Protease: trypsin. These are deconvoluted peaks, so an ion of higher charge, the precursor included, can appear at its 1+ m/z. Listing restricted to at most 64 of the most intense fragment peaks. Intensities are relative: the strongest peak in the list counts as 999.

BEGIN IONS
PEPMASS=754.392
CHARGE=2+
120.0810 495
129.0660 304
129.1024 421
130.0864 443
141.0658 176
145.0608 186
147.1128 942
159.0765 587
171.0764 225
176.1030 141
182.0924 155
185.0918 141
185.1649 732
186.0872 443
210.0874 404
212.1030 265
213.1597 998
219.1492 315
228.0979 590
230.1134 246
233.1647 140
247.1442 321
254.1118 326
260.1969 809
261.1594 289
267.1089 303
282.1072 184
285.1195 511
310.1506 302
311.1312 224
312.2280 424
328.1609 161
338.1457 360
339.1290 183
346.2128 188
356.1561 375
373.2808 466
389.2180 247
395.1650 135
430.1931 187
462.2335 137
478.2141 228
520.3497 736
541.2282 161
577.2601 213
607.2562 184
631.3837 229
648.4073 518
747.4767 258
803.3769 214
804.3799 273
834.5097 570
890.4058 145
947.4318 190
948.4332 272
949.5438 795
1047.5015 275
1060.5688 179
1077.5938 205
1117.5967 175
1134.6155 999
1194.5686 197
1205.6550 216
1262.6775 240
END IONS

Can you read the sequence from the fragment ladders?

A precursor at m/z 754.392 with charge 2+ means a neutral mass of 1506.769 Da.

The y ladder begins at 19.018 (water plus a proton) and is read from the C-terminus:
y1 147.1128: +128.0950 = K
y2 260.1969: +113.0841 = L/I
y3 373.2808: +113.0839 = L/I
y4 520.3497: +147.0689 = F
y5 648.4073: +128.0576 = Q
y6 747.4767: +99.0694 = V
y7 834.5097: +87.0330 = S
y8 949.5438: +115.0341 = D
y9 1077.5938: +128.0500 = Q
y10 1134.6155: +57.0217 = G
y11 1205.6550: +71.0395 = A
y12 1262.6775: +57.0225 = G
Between the last y ion and the whole peptide (MH+): 245.10 = tentatively M + N, order unknown

Result: [245.10]GAGQDSVQFLLK, incomplete where a mass is shown. I and L are not distinguished.

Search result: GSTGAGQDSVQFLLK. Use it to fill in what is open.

GST weighs 245.101, for the gap of 245.10.
Peptide mass: 1506.768 Da (calculated).

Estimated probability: 0.99
Matched peaks: imm. F 120.0810 | internal GA 129.0660 | y1-H2O 129.1024 | y1-NH3 130.0864 | internal TG-H2O 141.0658 | b2 145.0608 | y1 147.1128 | internal TG 159.0765 | internal GQ 186.0872 | internal TGA-H2O 212.1030 | b3-H2O 228.0979 | internal TGA 230.1134 | internal FL-CO 233.1647 | y2 260.1969 | internal FL 261.1594 | b4-H2O 285.1195 | b5-H2O 356.1561 | y3 373.2808 | internal QFL 389.2180 | internal QDSV 430.1931 | internal SVQF 462.2335 | y4 520.3497 | y5-NH3 631.3837 | y5 648.4073 | y6 747.4767 | y7 834.5097 | y8 949.5438 | y9-NH3 1060.5688 | y9 1077.5938 | y10-NH3 1117.5967 | y10 1134.6155 | y11 1205.6550 | y12 1262.6775